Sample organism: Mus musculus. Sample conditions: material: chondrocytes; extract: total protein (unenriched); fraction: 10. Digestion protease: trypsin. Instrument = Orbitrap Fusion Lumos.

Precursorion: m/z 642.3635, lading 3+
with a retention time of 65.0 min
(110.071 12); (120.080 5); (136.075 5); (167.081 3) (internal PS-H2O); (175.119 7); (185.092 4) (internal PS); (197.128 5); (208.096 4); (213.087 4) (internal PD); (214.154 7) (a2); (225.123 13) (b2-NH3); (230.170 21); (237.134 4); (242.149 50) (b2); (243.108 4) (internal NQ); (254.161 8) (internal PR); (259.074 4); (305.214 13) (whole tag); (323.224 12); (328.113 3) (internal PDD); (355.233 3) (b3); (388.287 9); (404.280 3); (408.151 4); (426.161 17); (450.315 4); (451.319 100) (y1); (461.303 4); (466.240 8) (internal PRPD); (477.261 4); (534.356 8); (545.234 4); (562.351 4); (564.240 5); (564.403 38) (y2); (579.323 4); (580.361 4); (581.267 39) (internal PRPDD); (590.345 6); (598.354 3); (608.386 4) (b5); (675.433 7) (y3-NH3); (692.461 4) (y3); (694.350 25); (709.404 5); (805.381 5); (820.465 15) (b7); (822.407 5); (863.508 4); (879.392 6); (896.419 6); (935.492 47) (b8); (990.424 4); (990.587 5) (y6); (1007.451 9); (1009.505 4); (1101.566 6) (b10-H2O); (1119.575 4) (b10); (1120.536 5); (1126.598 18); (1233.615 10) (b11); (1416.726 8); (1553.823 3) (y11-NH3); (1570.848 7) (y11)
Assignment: IQIPRPDDPSNQIK[+304.2071] (0.99)
Formula: C78[13C]7H142N22[15N]2O26; Theoretical neutral mass: 1924.0703 Da; Matched intensity: 61%; Species: Mus musculus; Neutral mass: 1924.069 Da; Residues whose order the peaks leave open: I1-Q2, P4-R5, P6-D7, P9-S10